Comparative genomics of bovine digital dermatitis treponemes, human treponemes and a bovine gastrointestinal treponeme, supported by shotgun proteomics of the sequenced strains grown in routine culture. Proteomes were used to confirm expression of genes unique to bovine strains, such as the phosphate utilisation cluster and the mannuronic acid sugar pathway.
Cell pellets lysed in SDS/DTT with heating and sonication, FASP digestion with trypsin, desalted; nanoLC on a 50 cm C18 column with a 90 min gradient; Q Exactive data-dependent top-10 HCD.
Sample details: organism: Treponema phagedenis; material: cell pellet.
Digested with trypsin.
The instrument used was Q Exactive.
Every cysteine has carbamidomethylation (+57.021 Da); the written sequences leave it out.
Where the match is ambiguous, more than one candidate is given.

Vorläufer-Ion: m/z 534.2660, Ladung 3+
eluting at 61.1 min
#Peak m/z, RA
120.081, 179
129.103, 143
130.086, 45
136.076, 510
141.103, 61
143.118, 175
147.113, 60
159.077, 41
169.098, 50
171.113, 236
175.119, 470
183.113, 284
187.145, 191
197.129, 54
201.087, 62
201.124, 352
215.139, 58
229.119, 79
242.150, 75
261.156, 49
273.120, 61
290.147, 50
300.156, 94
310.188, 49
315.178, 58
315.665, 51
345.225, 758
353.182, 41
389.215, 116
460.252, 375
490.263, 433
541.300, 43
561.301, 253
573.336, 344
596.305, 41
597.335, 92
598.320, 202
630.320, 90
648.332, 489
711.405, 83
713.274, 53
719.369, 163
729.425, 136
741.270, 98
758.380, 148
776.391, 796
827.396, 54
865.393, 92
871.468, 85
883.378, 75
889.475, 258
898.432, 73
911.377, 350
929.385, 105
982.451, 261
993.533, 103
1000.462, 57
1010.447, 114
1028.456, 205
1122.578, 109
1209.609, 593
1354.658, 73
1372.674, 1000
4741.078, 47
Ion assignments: 136.076: immonium Y; 143.118: int. IG-CO; 171.113: int. IG; 175.119: y1; 201.124: a2; 229.119: b2; 345.225: y3; 460.252: y4; 573.336: y5; 596.305: y11-H2O++; 729.425: y7; 741.270: b6-H2O; 911.377: b8-H2O; 929.385: b8; 993.533: y9; 1000.462: a9; 1010.447: b9-H2O; 1028.456: b9; 1122.578: y10; 1209.609: y11; 1354.658: y12-H2O; 1372.674: y12
Proposed peptide: EVYSEEIGVLDGIR with a sodium ion in place of a proton (+21.982 Da) (unlocalised)
Probability: 90%
Close rivals: -
Measured neutral mass: 1599.776 Da